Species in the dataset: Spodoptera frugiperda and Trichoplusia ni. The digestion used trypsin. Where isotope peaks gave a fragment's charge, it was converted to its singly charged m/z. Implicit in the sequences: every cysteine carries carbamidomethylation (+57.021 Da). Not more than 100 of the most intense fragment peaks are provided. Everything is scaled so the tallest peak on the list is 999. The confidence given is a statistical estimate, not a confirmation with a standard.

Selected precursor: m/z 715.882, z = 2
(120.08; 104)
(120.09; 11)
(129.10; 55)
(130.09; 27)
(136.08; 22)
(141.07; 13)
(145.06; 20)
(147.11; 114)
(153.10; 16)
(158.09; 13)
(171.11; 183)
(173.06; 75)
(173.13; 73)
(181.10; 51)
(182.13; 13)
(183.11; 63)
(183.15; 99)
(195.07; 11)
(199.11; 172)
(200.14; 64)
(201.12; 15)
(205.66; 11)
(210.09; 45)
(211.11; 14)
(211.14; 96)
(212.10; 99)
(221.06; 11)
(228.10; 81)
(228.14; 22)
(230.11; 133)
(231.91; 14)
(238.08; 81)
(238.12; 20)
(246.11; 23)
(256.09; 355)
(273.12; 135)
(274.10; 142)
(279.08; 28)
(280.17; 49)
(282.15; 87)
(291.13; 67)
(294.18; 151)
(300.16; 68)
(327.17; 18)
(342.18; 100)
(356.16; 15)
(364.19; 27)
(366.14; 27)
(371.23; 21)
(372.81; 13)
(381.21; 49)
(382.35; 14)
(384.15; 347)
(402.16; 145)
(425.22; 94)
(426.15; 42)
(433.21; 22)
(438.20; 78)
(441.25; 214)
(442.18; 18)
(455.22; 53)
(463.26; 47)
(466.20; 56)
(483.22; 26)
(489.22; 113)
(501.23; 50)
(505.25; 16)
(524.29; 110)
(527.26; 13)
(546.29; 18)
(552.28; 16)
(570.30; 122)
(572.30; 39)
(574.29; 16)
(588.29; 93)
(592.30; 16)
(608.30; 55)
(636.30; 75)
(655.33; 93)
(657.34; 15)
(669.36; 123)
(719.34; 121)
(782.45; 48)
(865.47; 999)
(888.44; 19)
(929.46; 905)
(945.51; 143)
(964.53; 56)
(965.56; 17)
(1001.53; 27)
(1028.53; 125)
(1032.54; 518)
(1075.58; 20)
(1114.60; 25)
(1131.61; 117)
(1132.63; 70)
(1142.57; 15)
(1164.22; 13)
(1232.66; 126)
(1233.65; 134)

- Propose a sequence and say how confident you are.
  TPTVSYLVEFFK [secure, 99%]

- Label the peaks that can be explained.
  120.08 is immonium F, 129.10 is y1-H2O, 130.09 is y1-NH3, 136.08 is immonium Y, 147.11 is y1, 171.11 is a2, 181.10 is b2-H2O, 199.11 is b2, 282.15 is b3-H2O, 294.18 is y2, 300.16 is b3, 364.19 is SYL internal, 381.21 is b4-H2O, 441.25 is y3, 463.26 is VSYL internal, 552.28 is y4-H2O, 570.30 is y4, 669.36 is y5, 782.45 is y6, 945.51 is y7, 1032.54 is y8, 1131.61 is y9, 1232.66 is y10